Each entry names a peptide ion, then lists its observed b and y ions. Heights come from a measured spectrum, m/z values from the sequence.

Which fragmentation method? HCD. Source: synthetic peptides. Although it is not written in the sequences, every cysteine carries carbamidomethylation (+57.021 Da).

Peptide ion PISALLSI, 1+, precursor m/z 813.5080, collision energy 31
211.1441 36 b2
298.1761 37 b3
369.2133 100 b4
482.2973 87 b5
595.3813 31 b6
682.4134 16 b7

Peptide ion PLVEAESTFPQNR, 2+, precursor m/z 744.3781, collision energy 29
175.1190 6 y1
211.1441 100 b2
289.1619 3 y2
310.2125 36 b3
417.2205 3 y3
439.2551 30 b4
510.2922 15 b5
514.2732 61 y4
639.3348 15 b6
661.3416 24 y5
695.8517 1 y12++
726.3668 8 b7
762.3893 20 y6
827.4146 3 b8
849.4213 51 y7
974.4829 2 b9
978.4639 46 y8
1049.5011 54 y9
1178.5437 64 y10
1277.6121 56 y11
1390.6962 8 y12

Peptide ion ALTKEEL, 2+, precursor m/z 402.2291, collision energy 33
132.1019 60 y1
185.1284 37 b2
366.7105 5 y6++
390.1871 9 y3
518.2820 33 y4
543.3137 7 b5
619.3297 100 y5
672.3563 8 b6
732.4138 6 y6